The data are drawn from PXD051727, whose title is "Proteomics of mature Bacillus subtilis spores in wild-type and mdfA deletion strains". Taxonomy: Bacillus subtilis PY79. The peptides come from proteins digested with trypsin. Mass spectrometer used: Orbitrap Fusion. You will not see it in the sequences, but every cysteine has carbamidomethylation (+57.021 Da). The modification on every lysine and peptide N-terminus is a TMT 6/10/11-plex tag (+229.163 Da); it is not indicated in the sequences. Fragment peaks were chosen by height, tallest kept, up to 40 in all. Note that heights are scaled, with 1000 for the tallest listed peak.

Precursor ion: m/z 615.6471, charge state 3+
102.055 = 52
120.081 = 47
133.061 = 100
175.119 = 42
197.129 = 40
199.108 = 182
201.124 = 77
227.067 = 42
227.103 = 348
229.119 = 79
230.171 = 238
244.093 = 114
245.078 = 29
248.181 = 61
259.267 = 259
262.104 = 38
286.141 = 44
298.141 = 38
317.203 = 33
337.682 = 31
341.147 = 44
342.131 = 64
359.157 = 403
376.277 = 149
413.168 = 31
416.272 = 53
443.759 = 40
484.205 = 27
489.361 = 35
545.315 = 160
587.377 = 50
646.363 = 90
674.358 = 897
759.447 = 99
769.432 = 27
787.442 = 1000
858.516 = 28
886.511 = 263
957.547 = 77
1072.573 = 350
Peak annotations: 102.06 (immonium E), 133.06 (y1), 197.13 (int VP), 199.11 (int PE-CO), 201.12 (int VE-CO), 227.10 (int PE), 229.12 (int VE), 230.17 (intact tag), 244.09 (y2-H2O), 245.08 (y2-NH3), 262.10 (y2), 286.14 (int VAD), 317.20 (b1), 341.15 (y3-H2O), 342.13 (y3-NH3), 359.16 (y3), 416.27 (b2), 545.32 (b3), 646.36 (a4), 674.36 (b4), 759.45 (a5), 769.43 (b5-H2O), 787.44 (b5), 858.52 (a6), 886.51 (b6), 957.55 (b7), 1072.57 (b8)
ID: SVEELVADLDSVPEN, secure
Calculated monoisotopic mass: 1843.9254 Da
Error: -3.2 ppm
Explained intensity: 85%
Neutral mass: 1843.919 Da
Peptide ends: one end was not made by the enzyme